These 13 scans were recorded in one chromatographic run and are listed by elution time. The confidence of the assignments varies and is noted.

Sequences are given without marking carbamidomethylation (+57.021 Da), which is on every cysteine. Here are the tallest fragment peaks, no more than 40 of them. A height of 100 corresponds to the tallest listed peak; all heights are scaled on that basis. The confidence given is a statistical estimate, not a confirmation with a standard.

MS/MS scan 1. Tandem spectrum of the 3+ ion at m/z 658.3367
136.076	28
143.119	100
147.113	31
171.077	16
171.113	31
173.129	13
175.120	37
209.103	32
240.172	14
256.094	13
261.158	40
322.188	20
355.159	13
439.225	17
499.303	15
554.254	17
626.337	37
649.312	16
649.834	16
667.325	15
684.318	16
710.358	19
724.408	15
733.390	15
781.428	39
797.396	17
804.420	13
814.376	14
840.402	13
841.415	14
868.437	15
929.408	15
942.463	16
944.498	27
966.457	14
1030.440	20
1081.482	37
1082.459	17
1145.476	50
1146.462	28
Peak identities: 147.113 is y1 | 173.129 is a2 | 733.390 is y7-CH4SO | 797.396 is y7 | 804.420 is y8-CH4SO | 868.437 is y8
Likeliest peptide: LSPK[+14.0157]HPESNTAGM[+15.9949]DIFAK
Estimated confidence: 0.25
Next best: LSPKHPE[+14.0157]SNTAGM[+15.9949]DIFAK (confidence 0.10)

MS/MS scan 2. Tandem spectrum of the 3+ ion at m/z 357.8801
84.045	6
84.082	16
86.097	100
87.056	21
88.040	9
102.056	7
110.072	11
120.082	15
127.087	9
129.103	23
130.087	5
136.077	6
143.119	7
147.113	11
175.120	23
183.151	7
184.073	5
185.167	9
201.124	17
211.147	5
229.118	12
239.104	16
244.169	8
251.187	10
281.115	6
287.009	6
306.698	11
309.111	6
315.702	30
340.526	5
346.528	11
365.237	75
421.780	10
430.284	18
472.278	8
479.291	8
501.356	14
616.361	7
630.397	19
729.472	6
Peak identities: 84.045 is immonium E-H2O | 86.097 is immonium L/I | 87.056 is a1 | 88.040 is immonium D | 102.056 is immonium E | 175.120 is y1 | 201.124 is internal-DL-CO | 229.118 is internal-DL | 306.698 is y5-H2O^2 | 315.702 is y5^2 | 365.237 is y6^2 | 421.780 is y7^2 | 479.291 is y8^2 | 501.356 is y4 | 630.397 is y5 | 729.472 is y6
Likeliest peptide: NDLVEALK[+14.0157]R
Estimated confidence: 0.85
Chemical formula: C46H82N14O15 | Precursor mass error: +9.4 ppm | Explained intensity: 61% | Protein match: F-actin-capping protein subunit beta (CAPZB, P47756)

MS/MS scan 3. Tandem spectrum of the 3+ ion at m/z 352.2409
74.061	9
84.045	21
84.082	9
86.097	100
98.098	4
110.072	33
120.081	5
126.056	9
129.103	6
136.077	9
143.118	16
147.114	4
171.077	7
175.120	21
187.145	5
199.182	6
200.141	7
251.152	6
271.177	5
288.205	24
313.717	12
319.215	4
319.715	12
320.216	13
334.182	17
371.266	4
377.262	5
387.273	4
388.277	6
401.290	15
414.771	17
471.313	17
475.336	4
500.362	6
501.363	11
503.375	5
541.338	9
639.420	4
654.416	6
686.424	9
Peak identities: 86.097 is immonium L/I | 175.120 is y1 | 199.182 is a2 | 271.177 is y2-NH3 | 288.205 is y2 | 401.290 is y3 | 414.771 is y7^2 | 471.313 is y8^2 | 541.338 is b5 | 654.416 is b6 | 686.424 is y6
Likeliest peptide: LIK[+14.0157]DGLIIR
Estimated confidence: 0.80
Next best: LLQSLLVLR (confidence 0.05)

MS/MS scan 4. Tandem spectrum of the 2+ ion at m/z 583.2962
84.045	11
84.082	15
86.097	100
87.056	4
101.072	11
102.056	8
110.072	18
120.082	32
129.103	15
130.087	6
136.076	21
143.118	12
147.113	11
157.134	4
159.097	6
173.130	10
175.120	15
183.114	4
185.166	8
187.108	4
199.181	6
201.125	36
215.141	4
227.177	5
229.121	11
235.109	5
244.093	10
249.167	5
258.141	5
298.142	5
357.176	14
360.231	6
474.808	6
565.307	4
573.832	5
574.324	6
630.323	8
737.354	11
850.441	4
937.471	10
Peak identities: 84.082 is immonium K-NH3 | 86.097 is immonium L/I | 120.082 is immonium F | 129.103 is y1-H2O | 130.087 is y1-NH3 | 147.113 is y1 | 187.108 is y2-NH3 | 201.125 is a2 | 229.121 is b2 | 298.142 is b3-H2O | 360.231 is y3 | 737.354 is y6 | 850.441 is y7 | 937.471 is y8
Likeliest peptide: DLSLDDFK[+27.9949]GK
Estimated confidence: 0.90
Chemical formula: C51H80N12O19 | Precursor mass error: +9.9 ppm | Explained intensity: 55% | Protein match: Thioredoxin-dependent peroxide reductase, mitochondrial (PRDX3, P30048)

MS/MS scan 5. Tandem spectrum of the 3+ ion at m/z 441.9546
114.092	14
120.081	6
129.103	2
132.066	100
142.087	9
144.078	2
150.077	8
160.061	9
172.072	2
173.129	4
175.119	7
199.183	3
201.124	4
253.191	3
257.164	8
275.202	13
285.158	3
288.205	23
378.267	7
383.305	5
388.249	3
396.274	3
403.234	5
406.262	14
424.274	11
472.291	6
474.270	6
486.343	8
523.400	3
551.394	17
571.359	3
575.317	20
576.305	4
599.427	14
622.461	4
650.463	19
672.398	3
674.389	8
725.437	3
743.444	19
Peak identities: 175.119 is y1 | 253.191 is b2-NH3 | 288.205 is y2 | 383.305 is b3 | 403.234 is y3 | 474.270 is y4 | 523.400 is a5 | 551.394 is b5 | 575.317 is y5 | 650.463 is b6 | 674.389 is y6
Likeliest peptide: LK[+28.0313]LPAVVTADLR
Estimated confidence: 0.85
Chemical formula: C61H110N16O16 | Precursor mass error: +10.1 ppm | Explained intensity: 29% | Protein match: Electron transfer flavoprotein subunit beta (ETFB, P38117)

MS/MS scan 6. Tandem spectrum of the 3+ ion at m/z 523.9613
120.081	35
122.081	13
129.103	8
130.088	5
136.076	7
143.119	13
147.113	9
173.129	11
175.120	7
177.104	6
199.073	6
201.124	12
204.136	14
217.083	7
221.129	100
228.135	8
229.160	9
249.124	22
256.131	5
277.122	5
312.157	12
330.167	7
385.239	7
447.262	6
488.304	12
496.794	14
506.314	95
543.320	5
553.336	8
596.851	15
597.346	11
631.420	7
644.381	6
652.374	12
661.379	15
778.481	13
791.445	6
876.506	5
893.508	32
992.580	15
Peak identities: 120.081 is immonium F | 129.103 is y1-H2O | 130.088 is y1-NH3 | 147.113 is y1 | 173.129 is internal-SL-CO | 199.073 is internal-ES-H2O | 201.124 is internal-SL | 204.136 is y2 | 217.083 is internal-ES | 221.129 is a2 | 249.124 is b2 | 312.157 is internal-ESL-H2O | 330.167 is internal-ESL | 447.262 is y8^2 | 496.794 is y9^2 | 553.336 is y10^2 | 596.851 is y11^2 | 631.420 is y6 | 652.374 is y12-H2O^2 | 661.379 is y12^2 | 778.481 is y7 | 893.508 is y8 | 992.580 is y9
Likeliest peptide: TFESLVDFSK[+28.0313]ALGK
Estimated confidence: 0.85
Chemical formula: C73H116N16O22 | Precursor mass error: +10.9 ppm | Explained intensity: 64% | Protein match: Hydroxyacyl-coenzyme A dehydrogenase, mitochondrial (HADH, Q16836)

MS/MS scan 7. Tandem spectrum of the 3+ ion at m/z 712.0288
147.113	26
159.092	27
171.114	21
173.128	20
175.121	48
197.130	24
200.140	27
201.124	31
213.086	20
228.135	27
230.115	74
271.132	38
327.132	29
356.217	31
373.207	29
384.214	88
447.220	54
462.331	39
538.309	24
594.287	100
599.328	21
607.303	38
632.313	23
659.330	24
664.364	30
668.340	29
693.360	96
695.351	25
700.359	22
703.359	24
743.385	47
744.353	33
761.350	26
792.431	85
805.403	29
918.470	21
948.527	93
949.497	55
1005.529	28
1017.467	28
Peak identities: -
Likeliest peptide: not identified

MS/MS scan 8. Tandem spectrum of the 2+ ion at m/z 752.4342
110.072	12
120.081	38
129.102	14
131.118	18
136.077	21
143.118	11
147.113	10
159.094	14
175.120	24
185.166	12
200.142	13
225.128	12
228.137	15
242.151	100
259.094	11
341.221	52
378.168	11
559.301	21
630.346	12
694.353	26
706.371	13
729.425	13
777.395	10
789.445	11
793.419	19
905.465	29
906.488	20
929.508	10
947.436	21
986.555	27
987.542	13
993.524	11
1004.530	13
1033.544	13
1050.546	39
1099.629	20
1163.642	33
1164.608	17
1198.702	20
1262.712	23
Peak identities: 129.102 is y1-H2O | 147.113 is y1 | 200.142 is internal-QV-CO | 225.128 is b2-NH3 | 228.137 is internal-QV | 242.151 is b2 | 341.221 is b3 | 630.346 is y6-CH4SO | 694.353 is y6 | 793.419 is y7 | 906.488 is y8 | 986.555 is y10-CH4SO | 993.524 is y9 | 1033.544 is y10-NH3 | 1050.546 is y10 | 1163.642 is y11 | 1262.712 is y12
Likeliest peptide: IQVLGSLVSLE[+14.0157]M[+15.9949]GK
Estimated confidence: 0.80

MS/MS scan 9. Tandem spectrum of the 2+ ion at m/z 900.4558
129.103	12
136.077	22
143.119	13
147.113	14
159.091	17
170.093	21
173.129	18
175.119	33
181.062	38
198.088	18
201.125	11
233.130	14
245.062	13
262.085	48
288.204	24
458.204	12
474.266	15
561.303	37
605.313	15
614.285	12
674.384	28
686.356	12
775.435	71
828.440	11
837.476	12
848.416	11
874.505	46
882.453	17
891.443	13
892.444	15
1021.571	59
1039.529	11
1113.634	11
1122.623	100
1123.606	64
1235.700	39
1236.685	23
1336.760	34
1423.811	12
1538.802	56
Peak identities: 173.129 is internal-VT-CO | 175.119 is y1 | 198.088 is b2-CH4SO | 201.125 is internal-VT | 245.062 is b2-NH3 | 262.085 is b2 | 288.204 is y2 | 474.266 is y4 | 561.303 is y5 | 674.384 is y6 | 775.435 is y7 | 874.505 is y8 | 891.443 is precursor-H2O^2 | 1021.571 is y9 | 1122.623 is y10 | 1235.700 is y11 | 1336.760 is y12 | 1538.802 is y14
Likeliest peptide: NM[+15.9949]N[+0.9840]STLTFVTLSGELR
Estimated confidence: 0.98
Chemical formula: C76H126N20O28S | Precursor mass error: +11.1 ppm | Explained intensity: 63% | Protein match: Phenazine biosynthesis-like domain-containing protein (PBLD, P30039)

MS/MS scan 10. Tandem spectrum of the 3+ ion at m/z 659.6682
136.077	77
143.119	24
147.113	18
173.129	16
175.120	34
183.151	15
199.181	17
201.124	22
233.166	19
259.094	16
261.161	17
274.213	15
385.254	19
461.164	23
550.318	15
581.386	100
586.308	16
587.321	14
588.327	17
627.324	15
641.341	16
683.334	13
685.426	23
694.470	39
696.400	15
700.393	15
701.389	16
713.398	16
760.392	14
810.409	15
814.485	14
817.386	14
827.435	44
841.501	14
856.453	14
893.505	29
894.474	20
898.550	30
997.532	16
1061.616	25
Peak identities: 136.077 is immonium Y | 143.119 is y1-H2O | 274.213 is y2 | 550.318 is y4 | 713.398 is y5 | 810.409 is y6-NH3 | 817.386 is b7 | 827.435 is y6 | 997.532 is y8
Likeliest peptide: IAQDLEM[+15.9949]YGINYFEIK[+14.0157]
Estimated confidence: 0.30
Next best: IAQDLEM[+15.9949]YGINYFE[+14.0157]IK (confidence 0.05)

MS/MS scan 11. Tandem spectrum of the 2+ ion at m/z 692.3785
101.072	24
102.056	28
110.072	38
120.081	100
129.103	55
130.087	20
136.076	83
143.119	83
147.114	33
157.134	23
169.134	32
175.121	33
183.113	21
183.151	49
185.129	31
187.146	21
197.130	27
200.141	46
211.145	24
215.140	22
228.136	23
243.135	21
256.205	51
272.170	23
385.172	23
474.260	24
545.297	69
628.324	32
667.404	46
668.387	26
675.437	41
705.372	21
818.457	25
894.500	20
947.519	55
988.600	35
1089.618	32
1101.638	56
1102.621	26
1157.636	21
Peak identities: 102.056 is immonium E | 129.103 is y1-H2O | 130.087 is y1-NH3 | 147.114 is y1 | 243.135 is a2 | 385.172 is b3 | 545.297 is y5
Likeliest peptide: [+27.9949]-IENLELVPVDSK
Estimated confidence: 0.25

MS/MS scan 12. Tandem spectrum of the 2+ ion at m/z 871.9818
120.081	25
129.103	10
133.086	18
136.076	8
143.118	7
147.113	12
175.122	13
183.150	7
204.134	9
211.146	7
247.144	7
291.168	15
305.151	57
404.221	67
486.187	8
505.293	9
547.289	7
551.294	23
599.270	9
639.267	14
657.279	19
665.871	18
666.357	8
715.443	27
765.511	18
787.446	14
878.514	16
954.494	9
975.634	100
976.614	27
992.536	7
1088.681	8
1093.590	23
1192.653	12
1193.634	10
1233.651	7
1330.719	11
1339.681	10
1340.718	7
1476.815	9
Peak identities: 120.081 is immonium F | 129.103 is y1-H2O | 136.076 is immonium Y | 147.113 is y1 | 183.150 is internal-PL-CO | 204.134 is y2 | 211.146 is internal-PL | 247.144 is internal-VF | 291.168 is y3 | 305.151 is b2 | 404.221 is b3 | 505.293 is y5 | 547.289 is y10^2 | 551.294 is b4 | 715.443 is y7 | 878.514 is y8 | 992.536 is y9 | 1093.590 is y10 | 1192.653 is y11 | 1339.681 is b11
Likeliest peptide: [+27.9949]-YIVFVTNYPLTISGK
Estimated confidence: 0.90
Chemical formula: C84H127N17O23 | Precursor mass error: +11.5 ppm | Explained intensity: 52% | Protein match: Medium-chain acyl-CoA ligase ACSF2, mitochondrial (ACSF2, Q96CM8)

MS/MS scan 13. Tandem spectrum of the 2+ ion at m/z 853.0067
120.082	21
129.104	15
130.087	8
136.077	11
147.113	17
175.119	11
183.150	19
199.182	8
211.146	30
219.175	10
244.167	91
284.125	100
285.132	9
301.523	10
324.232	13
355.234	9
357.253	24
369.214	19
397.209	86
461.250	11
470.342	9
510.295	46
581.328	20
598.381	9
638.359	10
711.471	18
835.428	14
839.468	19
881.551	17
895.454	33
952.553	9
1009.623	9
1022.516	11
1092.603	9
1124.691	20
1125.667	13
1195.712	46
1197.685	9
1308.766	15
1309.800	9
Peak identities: 129.104 is y1-H2O | 130.087 is y1-NH3 | 147.113 is y1 | 183.150 is internal-PL-CO | 211.146 is internal-PL | 244.167 is y2 | 284.125 is b3 | 324.232 is internal-PLI | 355.234 is internal-LQL | 357.253 is y3 | 369.214 is a4 | 397.209 is b4 | 470.342 is y4 | 510.295 is b5 | 581.328 is b6 | 598.381 is y5 | 711.471 is y6 | 895.454 is b9 | 1009.623 is y9 | 1195.712 is y11 | 1308.766 is y12
Likeliest peptide: [+27.9949]-SAPLIADQAVLQLLPK
Estimated confidence: 0.90
Chemical formula: C78H133N19O23 | Precursor mass error: +9.8 ppm | Explained intensity: 73% | Protein match: Neutral cholesterol ester hydrolase 1 (NCEH1, Q6PIU2)

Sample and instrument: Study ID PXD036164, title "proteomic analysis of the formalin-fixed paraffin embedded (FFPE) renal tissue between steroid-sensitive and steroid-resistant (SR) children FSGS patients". The specimen is from Homo sapiens. Sample details: material: kidney biopsy, formalin-fixed paraffin-embedded; clinical group: focal segmental glomerulosclerosis (children). Protease used: trypsin. Acquisition: HCD on Q Exactive HF.